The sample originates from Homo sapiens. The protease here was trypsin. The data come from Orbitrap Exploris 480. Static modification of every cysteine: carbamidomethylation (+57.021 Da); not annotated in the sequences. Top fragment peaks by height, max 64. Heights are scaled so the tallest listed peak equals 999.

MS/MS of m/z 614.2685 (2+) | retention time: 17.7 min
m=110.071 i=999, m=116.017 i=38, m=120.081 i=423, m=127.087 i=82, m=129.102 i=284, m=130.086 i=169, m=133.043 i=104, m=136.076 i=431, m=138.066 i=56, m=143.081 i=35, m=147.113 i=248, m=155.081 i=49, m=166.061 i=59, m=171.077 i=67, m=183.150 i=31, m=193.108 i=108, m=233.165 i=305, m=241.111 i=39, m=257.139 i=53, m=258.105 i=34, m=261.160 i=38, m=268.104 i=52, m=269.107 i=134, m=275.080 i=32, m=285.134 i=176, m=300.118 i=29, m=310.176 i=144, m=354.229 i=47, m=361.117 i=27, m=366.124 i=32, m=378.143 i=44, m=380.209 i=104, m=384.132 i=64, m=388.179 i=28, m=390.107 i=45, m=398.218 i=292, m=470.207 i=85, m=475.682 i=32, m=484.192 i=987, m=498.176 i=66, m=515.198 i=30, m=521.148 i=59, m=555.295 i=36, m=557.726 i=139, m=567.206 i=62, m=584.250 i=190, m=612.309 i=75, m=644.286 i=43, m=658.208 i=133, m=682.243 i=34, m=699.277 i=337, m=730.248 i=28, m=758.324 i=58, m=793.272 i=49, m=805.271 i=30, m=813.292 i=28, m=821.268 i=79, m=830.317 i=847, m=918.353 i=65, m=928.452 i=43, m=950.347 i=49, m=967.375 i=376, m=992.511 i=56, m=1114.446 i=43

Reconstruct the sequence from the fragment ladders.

Taking the precursor at m/z 614.2685 with its charge of 2+, we get a neutral mass of 1226.522 Da.

y series, C-terminal residue first, counted from water plus a proton (19.018):
y1 147.113: +128.095 = K
y2 310.176: +163.063 = Y
y3 470.207: +160.031 = C(+57.02)
y4 584.250: +114.043 = N
y5 699.277: +115.027 = D
y6 830.317: +131.040 = M
y7 967.375: +137.058 = H
y8 1114.446: +147.071 = F
Going from the last y ion to the whole peptide (MH+): 113.08 = L/I

b series, reading in from the N-terminus, initial value a proton (1.007):
b2 261.160: +260.153 = possibly F + L/I
b3 398.218: +137.058 = H
b5 644.286: +246.068 = possibly D + M
b6 758.324: +114.038 = N
b7 918.353: +160.029 = C(+57.02)
The last b ion falls 291.17 short of MH+ minus water, which corresponds to possibly K + Y

The matching peptide is LFHMDNCYK; 1226.521 Da is its calculated mass. The steps do not tell L from I, so the letters chosen there are not shown by the ladders.

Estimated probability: 99%
Peak labels:
110.071: immonium H
484.192: y7++
830.317: y6
136.076: immonium Y
120.081: immonium F
967.375: y7
699.277: y5
233.165: a2
398.218: b3
129.102: y1-H2O
147.113: y1
584.250: y4
285.134: FH internal
130.086: y1-NH3
310.176: y2
557.726: y8++
269.107: HM internal
380.209: b3-H2O
133.043: immonium C(cam)
470.207: y3
498.176: HMDN internal
918.353: b7
384.132: HMD internal
521.148: MDNC internal
758.324: b6
257.139: FH-CO internal
950.347: y7-NH3
390.107: DNC internal
1114.446: y8
644.286: b5
241.111: HM-CO internal
261.160: b2
682.243: y5-NH3
275.080: NC internal
475.682: y7-NH3++
813.292: y6-NH3
361.117: MDN internal